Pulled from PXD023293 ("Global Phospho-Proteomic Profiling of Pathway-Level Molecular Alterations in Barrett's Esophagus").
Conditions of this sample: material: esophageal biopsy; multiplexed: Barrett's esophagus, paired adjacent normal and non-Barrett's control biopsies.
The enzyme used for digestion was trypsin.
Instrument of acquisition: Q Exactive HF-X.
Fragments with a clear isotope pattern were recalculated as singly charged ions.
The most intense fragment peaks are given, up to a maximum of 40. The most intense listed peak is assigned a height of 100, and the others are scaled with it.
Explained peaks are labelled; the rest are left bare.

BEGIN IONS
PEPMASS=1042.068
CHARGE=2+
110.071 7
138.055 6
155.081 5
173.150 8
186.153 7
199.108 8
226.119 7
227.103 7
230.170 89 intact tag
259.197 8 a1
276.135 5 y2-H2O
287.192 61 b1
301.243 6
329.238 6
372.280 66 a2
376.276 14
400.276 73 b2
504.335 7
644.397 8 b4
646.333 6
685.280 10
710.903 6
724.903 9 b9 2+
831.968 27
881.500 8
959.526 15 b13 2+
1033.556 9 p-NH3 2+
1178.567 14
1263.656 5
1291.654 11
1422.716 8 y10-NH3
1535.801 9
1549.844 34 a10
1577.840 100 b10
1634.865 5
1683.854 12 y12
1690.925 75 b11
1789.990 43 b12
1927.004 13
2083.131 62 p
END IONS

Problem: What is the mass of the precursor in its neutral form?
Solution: 2082.121 Da. Working: subtract the proton mass 1.00728 from the m/z, then multiply by 2.

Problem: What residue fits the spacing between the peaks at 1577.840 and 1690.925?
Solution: The spacing comes out at 113.085. That corresponds to leucine or isoleucine (L/I), residue mass 113.084.

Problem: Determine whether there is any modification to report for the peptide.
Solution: Yes. To be listed: a TMT 6/10/11-plex tag on the N-terminus, carbamidomethylation on C6 and a TMT 6/10/11-plex tag on K8.

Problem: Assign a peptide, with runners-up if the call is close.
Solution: [TMT6plex]-GLPFGC[Carbamidomethyl]TK[TMT6plex]EEIVQF
ID confidence: 0.99

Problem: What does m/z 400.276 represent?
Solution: The annotation at m/z 400.276 is b2, which stands for the first 2 residues (GL), charge 1+.

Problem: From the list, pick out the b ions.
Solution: b1, b2, b4, b9, b10, b11, b12 and b13.

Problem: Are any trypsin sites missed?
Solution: The number of missed sites is 1: after K8.